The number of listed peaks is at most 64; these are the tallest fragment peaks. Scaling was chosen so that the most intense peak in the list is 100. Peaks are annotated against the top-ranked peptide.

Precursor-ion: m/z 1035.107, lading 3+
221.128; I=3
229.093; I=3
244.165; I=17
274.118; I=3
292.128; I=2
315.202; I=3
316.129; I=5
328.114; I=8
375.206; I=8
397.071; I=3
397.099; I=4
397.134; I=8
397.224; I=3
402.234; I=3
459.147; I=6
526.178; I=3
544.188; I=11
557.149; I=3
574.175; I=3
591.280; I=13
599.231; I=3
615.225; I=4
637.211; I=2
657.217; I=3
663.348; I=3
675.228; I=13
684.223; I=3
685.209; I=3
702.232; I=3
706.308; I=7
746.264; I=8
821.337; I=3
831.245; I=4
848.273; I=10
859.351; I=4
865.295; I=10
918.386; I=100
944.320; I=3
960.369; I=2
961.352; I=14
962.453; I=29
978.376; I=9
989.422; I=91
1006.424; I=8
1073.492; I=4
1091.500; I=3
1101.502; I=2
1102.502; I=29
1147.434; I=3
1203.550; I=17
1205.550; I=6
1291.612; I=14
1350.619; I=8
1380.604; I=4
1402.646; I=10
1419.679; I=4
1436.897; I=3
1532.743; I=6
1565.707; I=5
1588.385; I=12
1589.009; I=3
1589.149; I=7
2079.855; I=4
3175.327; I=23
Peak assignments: 244.165 [y2]; 375.206 [y3]; 591.280 [y5]; 706.308 [y6]; 821.337 [y7]; 918.386 [y8]; 989.422 [y9]; 1102.502 [y10]; 1203.550 [y11]; 1350.619 [y12]; 1565.707 [y15]; 1380.604 [y25++]; 229.093 [b2]; 459.147 [b4]; 574.175 [b5]; 702.232 [b6]; 865.295 [b7]; 978.376 [b8]; 557.149 [b5-NH3]; 684.223 [b6-H2O]; 685.209 [b6-NH3]; 848.273 [b7-NH3]; 960.369 [b8-H2O]; 961.352 [b8-NH3]; 1147.434 [b9-NH3]; 316.129 [a3]; 292.128 [int(QY)]; 328.114 [int(PDD)]; 544.188 [int(PDDSE)]; 675.228 [int(PDDSEM)]
Hits:
  NNDDDQYIWESSAGGTFTIAPDDSEMPK (prob. 99%)
PTMs: none; Molecular formula: C132H191N33O52S; Monoisotopic mass: 3102.3037 Da; Intensity explained: 67%; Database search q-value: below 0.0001; Protein: Putative heat shock protein (A0A3Q0KHG3); Location: 148-175; Protein's organism: Schistosoma mansoni; Neutral mass: 3102.299 Da; Residues whose order the peaks leave open: W9-A13, G14-T16, S24-E25, P27-K28
Further peaks fit a co-eluting peptide: FVGSFIQSLEPSDFNSPAK, 2+, precursor 1035.51. Ions: 315.202 [y3]; 402.234 [y4]; 663.348 [y6]; 962.453 [y9]; 1091.500 [y10]; 1291.612 [y12]; 1419.679 [y13]

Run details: Sample organism: Schistosoma mansoni. Sample conditions: material: esophageal fragment of adult worm; time: adult, 45 days after mouse infection. Enzymatic digestion was performed using trypsin. Mass spectrometer used: Q Exactive HF.